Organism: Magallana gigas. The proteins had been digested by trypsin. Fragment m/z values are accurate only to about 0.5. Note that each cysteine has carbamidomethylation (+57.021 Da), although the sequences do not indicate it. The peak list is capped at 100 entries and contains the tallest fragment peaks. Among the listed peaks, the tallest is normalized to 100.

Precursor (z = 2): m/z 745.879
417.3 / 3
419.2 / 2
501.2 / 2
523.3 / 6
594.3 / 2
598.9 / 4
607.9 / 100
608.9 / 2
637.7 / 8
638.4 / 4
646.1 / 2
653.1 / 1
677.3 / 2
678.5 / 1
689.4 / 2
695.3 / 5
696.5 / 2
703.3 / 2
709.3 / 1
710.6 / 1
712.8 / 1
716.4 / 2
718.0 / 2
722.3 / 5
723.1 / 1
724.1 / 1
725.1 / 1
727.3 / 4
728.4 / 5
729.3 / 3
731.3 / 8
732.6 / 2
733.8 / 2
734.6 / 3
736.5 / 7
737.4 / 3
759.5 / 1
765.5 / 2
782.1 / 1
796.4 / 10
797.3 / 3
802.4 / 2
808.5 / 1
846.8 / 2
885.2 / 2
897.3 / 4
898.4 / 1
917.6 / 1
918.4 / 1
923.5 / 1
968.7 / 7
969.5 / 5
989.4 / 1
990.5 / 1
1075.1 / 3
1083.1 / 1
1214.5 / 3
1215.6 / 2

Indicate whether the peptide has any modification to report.
None.

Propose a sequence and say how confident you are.
IYPGYTPPTPQEK [0.99]

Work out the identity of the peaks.
607.9 y11(2+); 689.4 y12(2+); 695.3 b6; 696.5 b6 13C; 796.4 y7; 797.3 y7 13C; 897.3 y8; 898.4 y8 13C; 1214.5 y11